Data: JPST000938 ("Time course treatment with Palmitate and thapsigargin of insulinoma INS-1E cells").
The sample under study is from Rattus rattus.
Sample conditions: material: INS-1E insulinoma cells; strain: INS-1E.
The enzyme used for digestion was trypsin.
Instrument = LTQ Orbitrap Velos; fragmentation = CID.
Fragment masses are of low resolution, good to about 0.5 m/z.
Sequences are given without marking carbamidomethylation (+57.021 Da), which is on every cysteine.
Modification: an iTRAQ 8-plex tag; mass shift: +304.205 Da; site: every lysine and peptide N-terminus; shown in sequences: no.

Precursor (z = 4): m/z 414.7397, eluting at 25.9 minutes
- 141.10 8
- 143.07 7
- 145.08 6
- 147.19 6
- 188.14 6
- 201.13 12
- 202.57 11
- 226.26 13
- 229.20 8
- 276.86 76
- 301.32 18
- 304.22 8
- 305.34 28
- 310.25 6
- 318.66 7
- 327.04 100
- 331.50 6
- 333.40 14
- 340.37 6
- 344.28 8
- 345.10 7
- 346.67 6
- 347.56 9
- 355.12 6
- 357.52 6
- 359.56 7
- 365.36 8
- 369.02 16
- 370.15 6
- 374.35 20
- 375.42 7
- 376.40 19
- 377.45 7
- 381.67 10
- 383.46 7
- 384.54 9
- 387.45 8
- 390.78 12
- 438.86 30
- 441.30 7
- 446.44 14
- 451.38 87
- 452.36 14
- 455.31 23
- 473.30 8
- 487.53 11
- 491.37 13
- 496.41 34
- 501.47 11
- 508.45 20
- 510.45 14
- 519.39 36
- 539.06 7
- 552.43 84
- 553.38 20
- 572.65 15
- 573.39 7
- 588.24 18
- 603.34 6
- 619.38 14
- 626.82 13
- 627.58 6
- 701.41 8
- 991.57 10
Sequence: VSQQEDITK
Confidence in the match: 99%
Chemical formula: C57[13C]14H122N18[15N]2O24
Calculated mass: 1654.9351 Da
Mass error: -3.3 ppm
Explained intensity: 56%
Bonds covered: 8 of 8
From protein: Inositol monophosphatase 1 (Impa1, P97697)
Observed mass: 1654.930 Da
Residues whose order the peaks leave open: none
Matched peaks: 226.26 y1++, 276.86 y2++, 333.40 y3++, 365.36 b4-H2O++, 374.35 b4++, 376.40 a1, 390.78 y4++, 438.86 b5++, 446.44 y5-H2O++, 451.38 y1, 452.36 y1 isotope, 455.31 y5++, 473.30 b2-H2O, 487.53 b6-H2O++, 491.37 b2, 496.41 b6++, 510.45 y6-H2O++, 519.39 y6++, 552.43 y2, 553.38 y2 isotope, 603.34 b8++, 619.38 b3, 626.82 y8++, 991.57 b6